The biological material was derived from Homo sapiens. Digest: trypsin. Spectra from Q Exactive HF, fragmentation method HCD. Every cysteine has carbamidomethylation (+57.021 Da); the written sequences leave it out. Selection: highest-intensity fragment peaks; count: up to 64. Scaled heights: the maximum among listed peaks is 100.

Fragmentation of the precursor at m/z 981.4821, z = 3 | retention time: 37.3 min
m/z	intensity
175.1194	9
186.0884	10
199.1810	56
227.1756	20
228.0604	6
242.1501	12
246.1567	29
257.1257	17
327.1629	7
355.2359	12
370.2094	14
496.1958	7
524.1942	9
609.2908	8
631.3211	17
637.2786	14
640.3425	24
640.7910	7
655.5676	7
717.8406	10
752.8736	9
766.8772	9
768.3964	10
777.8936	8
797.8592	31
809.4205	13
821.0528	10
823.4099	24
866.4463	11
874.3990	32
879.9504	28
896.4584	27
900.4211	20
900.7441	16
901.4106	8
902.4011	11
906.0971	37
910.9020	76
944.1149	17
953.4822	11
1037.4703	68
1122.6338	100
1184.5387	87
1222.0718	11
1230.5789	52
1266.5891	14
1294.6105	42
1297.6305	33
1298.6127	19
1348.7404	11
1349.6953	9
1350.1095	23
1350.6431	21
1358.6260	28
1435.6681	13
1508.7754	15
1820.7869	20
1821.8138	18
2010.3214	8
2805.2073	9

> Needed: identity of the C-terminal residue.
R = arginine.

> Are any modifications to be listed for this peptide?
No, none.

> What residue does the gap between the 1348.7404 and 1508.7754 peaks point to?
Delta = 160.0350; match: cysteine (C) with carbamidomethylation (residue mass 160.0306).

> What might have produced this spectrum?
LIQGAPTIRGDPECHLFYNEQQEAR
How sure: 0.99

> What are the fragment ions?
175.1194  y1
246.1567  y2
631.3211  y5
874.3990  y7
1037.4703  y8
1184.5387  y9
1297.6305  y10
717.8406  y11 2+
797.8592  y12 2+
1820.7869  y14
910.9020  y14 2+
1230.5789  y20 2+
1294.6105  y22 2+
1358.6260  y23 2+
906.0971  y23 3+
227.1756  b2
355.2359  b3
1122.6338  b11
1348.7404  b13
1508.7754  b14
823.4099  b15 2+
879.9504  b16 2+
953.4822  b17 2+
640.7910  y10-NH3 2+
902.4011  y14-NH3 2+
1222.0718  y20-NH3 2+
1350.1095  y23-NH3 2+
199.1810  a2
186.0884  QG internal
242.1501  IQ internal
257.1257  QQ internal
370.2094  IQGA internal
524.1942  PECH internal
637.2786  PECHL internal
640.3425  PTIRGD internal